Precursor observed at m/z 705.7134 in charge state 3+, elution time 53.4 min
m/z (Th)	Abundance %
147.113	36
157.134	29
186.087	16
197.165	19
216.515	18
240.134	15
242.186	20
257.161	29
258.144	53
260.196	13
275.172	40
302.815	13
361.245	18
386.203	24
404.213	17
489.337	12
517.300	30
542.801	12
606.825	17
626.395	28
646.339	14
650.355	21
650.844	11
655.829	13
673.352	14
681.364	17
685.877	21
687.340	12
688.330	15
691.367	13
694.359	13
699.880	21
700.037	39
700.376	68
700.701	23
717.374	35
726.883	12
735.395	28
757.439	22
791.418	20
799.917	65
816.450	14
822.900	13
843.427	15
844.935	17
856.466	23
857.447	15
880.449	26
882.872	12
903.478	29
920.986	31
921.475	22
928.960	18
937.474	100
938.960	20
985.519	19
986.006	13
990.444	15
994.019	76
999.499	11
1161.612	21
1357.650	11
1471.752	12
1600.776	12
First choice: KLNAMERQLQSVAELEQK [99%]
Monoisotopic mass: 2114.1154 Da; Precursor mass error: +1.4 ppm; Share of listed intensity explained: 66%; Bond coverage: 14 of 17; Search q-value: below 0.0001; From protein: HECT domain E3 ubiquitin protein ligase 4 (Hectd4, E9Q2E4); Protein positions: 1373-1390; Residues whose order the peaks leave open: M5-E6, R7-L9
What each peak is: y1 (147.113); y2 (275.172); y3 (404.213); y4 (517.300); y5 (646.339); y6 (717.374); y7 (816.450); y8 (903.478); y14++ (844.935); y15++ (880.449); y16++ (937.474); y17++ (994.019); b2 (242.186); b6 (687.340); b9++ (542.801); b10++ (606.825); b11++ (650.355); b12++ (699.880); b13++ (735.395); b14++ (799.917); b15++ (856.466); b16++ (920.986); y2-H2O (257.161); y2-NH3 (258.144); y3-H2O (386.203); y16-NH3++ (928.960); y17-NH3++ (985.519); b12-NH3++ (691.367); b13-NH3++ (726.883); b14-NH3++ (791.418); parent-NH3+++ (700.037); internal-NA (186.087); parent-NH3+++ isotope (700.376)
Likely also present: ALKGQYNFDHPDAFDNDLMHKTLK (4+), giving y2 (260.196); y3 (361.245); y4 (489.337); y5 (626.395); y6 (757.439)

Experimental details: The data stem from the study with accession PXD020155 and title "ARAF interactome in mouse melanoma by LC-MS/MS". Sample source (organism): Mus musculus. The sample: strain: NRAS-mutated mouse melanoma cells; material: cultured melanoma cells; medium: HAM F-12 with 10% fetal bovine serum; extract: anti-ARAF immunoprecipitation, on-bead tryptic digest. Proteins were proteolysed with trypsin. Precursors were fragmented using HCD; instrument: Q Exactive HF-X.